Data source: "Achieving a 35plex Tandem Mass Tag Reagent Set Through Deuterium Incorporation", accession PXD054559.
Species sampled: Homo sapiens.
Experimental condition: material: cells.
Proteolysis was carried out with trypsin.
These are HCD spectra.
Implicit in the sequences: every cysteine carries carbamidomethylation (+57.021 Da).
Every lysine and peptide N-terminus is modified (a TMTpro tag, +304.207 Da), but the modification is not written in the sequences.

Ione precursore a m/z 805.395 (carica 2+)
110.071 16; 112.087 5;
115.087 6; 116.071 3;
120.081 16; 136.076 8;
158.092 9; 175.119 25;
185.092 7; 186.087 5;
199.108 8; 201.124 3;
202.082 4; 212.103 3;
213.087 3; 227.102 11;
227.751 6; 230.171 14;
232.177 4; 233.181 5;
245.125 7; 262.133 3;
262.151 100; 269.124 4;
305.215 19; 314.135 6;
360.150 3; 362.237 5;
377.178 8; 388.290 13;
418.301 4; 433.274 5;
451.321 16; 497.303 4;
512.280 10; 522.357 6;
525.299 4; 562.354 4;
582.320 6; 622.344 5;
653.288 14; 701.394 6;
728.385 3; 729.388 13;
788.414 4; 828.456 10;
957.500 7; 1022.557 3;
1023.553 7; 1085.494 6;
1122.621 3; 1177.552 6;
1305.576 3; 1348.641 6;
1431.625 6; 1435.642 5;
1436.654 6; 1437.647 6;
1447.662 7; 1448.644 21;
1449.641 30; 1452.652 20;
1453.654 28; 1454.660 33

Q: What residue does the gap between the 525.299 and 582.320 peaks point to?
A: Gap of 57.021 observed, consistent with residue mass 57.021 for glycine (G).

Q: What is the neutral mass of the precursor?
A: 1608.775 Da; that is (m/z − 1.00728) times 2.

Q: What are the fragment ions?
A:
175.12,y1
262.15,y2
377.18,y3
653.29,y5
1085.49,y9
362.24,b1
525.30,b2
582.32,b3
729.39,b4
828.46,b5
957.50,b6
1348.64,b9
158.09,y1-NH3
245.13,y2-NH3
360.15,y3-NH3
497.30,a2
701.39,a4
112.09,immonium R-NH3
120.08,immonium F
136.08,immonium Y
305.22,cleaved tag

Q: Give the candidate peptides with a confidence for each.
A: GYGFVEFEDSR
Est. probability: 99%

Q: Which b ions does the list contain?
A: b1, b2, b3, b4, b5, b6 and b9.

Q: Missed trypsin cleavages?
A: Zero.

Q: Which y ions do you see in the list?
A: y1, y2, y3, y5 and y9.